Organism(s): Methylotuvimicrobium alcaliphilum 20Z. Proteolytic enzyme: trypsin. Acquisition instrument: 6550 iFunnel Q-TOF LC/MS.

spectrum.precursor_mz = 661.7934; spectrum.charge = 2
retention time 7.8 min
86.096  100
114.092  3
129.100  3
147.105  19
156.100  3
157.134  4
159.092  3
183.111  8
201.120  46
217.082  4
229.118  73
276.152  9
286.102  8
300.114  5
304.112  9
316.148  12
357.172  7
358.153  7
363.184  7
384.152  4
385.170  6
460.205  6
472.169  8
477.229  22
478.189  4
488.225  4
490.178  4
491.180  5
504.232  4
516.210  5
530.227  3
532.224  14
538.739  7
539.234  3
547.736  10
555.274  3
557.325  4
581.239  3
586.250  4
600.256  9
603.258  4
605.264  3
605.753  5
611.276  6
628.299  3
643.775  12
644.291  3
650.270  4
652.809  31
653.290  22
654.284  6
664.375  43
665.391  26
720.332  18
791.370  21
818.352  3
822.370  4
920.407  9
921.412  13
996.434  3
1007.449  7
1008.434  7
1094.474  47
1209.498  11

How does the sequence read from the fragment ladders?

The precursor ion at m/z 661.7934 carries charge 2+, so its neutral mass is 1321.572 Da.

y series from the C-terminal end, starting value H2O + H+ (19.018):
y2 276.152: +257.134 = possibly A + W, or E + K, or R + T
y3 363.184: +87.032 = S
y4 477.229: +114.045 = N
y6 720.332: +243.103 = possibly D + K, or D + Q, or E + N, or G + W
y7 791.370: +71.038 = A
y8 920.407: +129.037 = E
y9 1007.449: +87.042 = S
y10 1094.474: +87.025 = S
y11 1209.498: +115.024 = D
From the last y ion to the intact peptide (MH+): 113.08 = L/I

The b-ion series, read from the N-terminus, with a start of 1.007 (one proton):
b2 229.118: +228.111 = possibly D + L/I, or E + V, or M + P
b3 316.148: +87.030 = S
b5 532.224: +216.076 = possibly C + L/I, or D + T, or E + S
b6 603.258: +71.034 = A

Result: LDSSEA<gap 243.103>NS<gap 257.134>, incomplete where a mass is shown. Mass does not tell L from I, so L stands for either.

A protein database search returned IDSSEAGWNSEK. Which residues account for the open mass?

243.103 Da is GW, whose residues add up to 243.101.
257.134 Da is EK, whose residues add up to 257.138.
Calculated mass 1321.579 Da; observed 1321.572 Da.

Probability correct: 99%
Fragment assignments: y2 276.152, y3 363.184, y4 477.229, y6 720.332, y7 791.370, y8 920.407, y9 1007.449, y9²⁺ 504.232, y10 1094.474, y10²⁺ 547.736, y11 1209.498, y11²⁺ 605.264, b2 229.118, b3 316.148, b5 532.224, b6 603.258, y4-NH3 460.205, y10-H2O²⁺ 538.739, y10-NH3²⁺ 539.234, b4-H2O 385.170, a2 201.120, parent-NH3²⁺ 653.290, int SE 217.082, int SSE-H2O 286.102, int SSE 304.112, L/I immonium 86.096, W immonium 159.092